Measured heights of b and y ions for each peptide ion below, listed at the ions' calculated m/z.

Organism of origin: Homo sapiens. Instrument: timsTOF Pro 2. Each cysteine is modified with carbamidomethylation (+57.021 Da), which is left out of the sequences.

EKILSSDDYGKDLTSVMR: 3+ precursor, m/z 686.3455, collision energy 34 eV
258.14	48	b2
306.16	64	y2
371.23	78	b3
475.26	48	y8^2
492.26	40	y4
503.77	30	y9^2
571.34	37	b5
585.30	100	y10^2
593.31	83	y5
642.82	58	y11^2
676.32	8	b12^2
700.33	40	y12^2
706.39	55	y6
732.86	37	b13^2
743.85	10	y13^2
787.36	57	y14^2
821.42	8	y7
843.90	67	y15^2
888.43	8	b8
900.45	23	y16^2
949.51	52	y8
1006.53	35	y9
1169.60	56	y10
1284.63	8	y11
1351.64	45	b12
1399.65	18	y12
1486.68	26	y13

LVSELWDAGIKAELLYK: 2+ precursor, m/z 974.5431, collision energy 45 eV
310.18	100	y2
429.23	40	b4
736.42	18	y6
864.52	25	y7
977.60	44	y8
1105.66	40	y10
1638.91	100	b15

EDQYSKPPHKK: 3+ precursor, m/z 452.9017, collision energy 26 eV
275.21	80	y2
412.27	17	y3
492.78	67	y8^2
509.32	67	y4
606.37	100	y5
821.50	59	y7

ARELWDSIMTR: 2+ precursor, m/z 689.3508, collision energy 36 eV
407.21	42	y3
520.29	15	y4
607.32	100	y5
656.35	14	b5
722.35	32	y6
771.38	51	b6
858.41	56	b7
908.43	31	y7
971.49	14	b8
1102.54	100	b9
1150.56	31	y9
1203.58	14	b10

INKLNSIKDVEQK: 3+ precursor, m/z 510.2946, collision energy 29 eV
228.13	23	b2
275.17	42	y2
356.23	93	b3
373.71	44	y6^2
404.21	26	y3
430.25	38	y7^2
456.29	31	b8^2
469.31	58	b4
503.28	78	y4
513.80	54	b9^2
530.79	88	y9^2
583.36	26	b5
587.33	100	y10^2
618.31	69	y5
651.37	16	y11^2
670.39	36	b6
691.89	53	b12^2
708.40	38	y12^2
746.40	40	y6
783.47	8	b7
859.49	35	y7
946.52	42	y8
1060.56	69	y9
1173.65	47	y10

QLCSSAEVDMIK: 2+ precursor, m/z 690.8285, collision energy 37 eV
391.24	13	y3
402.18	57	b3
506.26	90	y4
605.33	24	y5
734.38	14	y6
805.41	100	y7
892.44	27	y8
979.48	69	y9
1139.51	88	y10

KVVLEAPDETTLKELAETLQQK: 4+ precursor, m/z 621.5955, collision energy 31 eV
403.23	45	y3
440.32	40	b4
516.31	95	y4
569.37	85	b5
594.34	45	y10^2
617.36	100	y5
640.40	95	b6
701.40	65	y12^2
746.40	17	y6
817.44	77	y7
873.96	18	y15^2
930.53	48	y8
1059.57	17	y9

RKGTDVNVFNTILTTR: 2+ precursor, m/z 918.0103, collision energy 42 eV
490.30	100	y4
558.30	72	b5
771.41	37	b7
1178.65	21	y10
1232.64	15	b11
1277.72	37	y11
1660.90	15	b15

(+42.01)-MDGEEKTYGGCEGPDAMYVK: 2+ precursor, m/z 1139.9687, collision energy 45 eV
409.24	100	y3
475.15	46	b4
611.32	46	y5
880.42	52	y8
1009.47	46	y9
1283.54	96	y12
1547.65	46	y14
1668.62	24	b15